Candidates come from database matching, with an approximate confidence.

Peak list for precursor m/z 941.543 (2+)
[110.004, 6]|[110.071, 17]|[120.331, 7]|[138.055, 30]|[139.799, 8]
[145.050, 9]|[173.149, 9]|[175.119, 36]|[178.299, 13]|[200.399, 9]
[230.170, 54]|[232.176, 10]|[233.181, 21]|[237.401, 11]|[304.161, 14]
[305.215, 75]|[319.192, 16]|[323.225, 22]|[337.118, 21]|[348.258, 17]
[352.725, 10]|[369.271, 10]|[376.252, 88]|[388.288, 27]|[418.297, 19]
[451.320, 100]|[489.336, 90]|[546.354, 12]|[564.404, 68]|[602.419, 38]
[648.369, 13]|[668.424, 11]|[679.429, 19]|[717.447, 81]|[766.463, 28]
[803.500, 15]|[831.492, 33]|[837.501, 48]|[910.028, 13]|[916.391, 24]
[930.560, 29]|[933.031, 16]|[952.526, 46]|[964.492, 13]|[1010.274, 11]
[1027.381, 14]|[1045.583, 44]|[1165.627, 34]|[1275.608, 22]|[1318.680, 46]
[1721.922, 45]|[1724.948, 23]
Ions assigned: 451.320 is y1, 564.404 is y2, 679.429 is y3, 766.463 is y4, 837.501 is y5, 952.526 is y6, 376.252 is b1, 489.336 is b2, 602.419 is b3, 717.447 is b4, 831.492 is b5, 930.560 is b6, 1045.583 is b7, 1318.680 is b10, 348.258 is a1, 803.500 is a5, 933.031 is parent-NH3^2+, 305.215 is intact tag
ID: [TMTpro]-ALLDNVDASDLK[TMTpro] (prob. 99%)
Modified residues: a TMTpro tag on the N-terminus and a TMTpro tag on K12; Monoisotopic mass: 1881.0704 Da; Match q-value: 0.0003; Protein: Ral GTPase-activating protein subunit alpha-2 (Ralgapa2, A3KGS3); Organism: Mus musculus; Measured neutral mass: 1881.071 Da

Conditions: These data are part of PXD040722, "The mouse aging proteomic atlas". The sample analysed here came from Mus musculus. Sample conditions: strain: C57BL/6J; genotype: wild type; mixed in run: ages 6, 15, 24 and 30 months. Proteins were cut into peptides with trypsin. Measured on Orbitrap Fusion Lumos.